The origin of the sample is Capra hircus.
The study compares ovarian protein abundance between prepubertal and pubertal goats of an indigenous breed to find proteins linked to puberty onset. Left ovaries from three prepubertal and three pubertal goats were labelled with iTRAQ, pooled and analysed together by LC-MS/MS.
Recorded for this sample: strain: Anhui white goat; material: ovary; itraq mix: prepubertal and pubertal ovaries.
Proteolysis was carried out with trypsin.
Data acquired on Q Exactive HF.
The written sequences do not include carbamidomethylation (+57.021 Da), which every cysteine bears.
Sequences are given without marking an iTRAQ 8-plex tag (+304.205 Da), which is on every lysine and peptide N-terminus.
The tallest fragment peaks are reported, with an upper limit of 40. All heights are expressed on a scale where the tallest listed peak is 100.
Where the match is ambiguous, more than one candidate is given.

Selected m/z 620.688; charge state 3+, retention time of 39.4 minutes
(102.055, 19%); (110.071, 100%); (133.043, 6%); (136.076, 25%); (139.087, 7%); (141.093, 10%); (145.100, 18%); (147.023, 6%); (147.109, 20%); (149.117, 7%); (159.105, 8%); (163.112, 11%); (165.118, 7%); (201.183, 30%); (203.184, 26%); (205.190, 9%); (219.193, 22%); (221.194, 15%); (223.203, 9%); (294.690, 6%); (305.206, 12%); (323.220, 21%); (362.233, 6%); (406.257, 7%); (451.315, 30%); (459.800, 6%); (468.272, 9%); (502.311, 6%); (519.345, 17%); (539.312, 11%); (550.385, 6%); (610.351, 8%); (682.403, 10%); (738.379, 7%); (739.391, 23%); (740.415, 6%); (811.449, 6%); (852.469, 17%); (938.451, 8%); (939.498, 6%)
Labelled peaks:
E immonium: 102.055
Y immonium: 136.076
b1: 406.257
y1: 451.315
b2: 519.345
y2: 550.385
b3: 682.403
b4: 811.449
b5: 939.498
Top hit: TLYEQEIEVK
Assignment confidence: 99%
PTMs: only the fixed ones; Monoisotopic mass: 1859.0502 Da; Backbone bonds with an ion: 7 of 9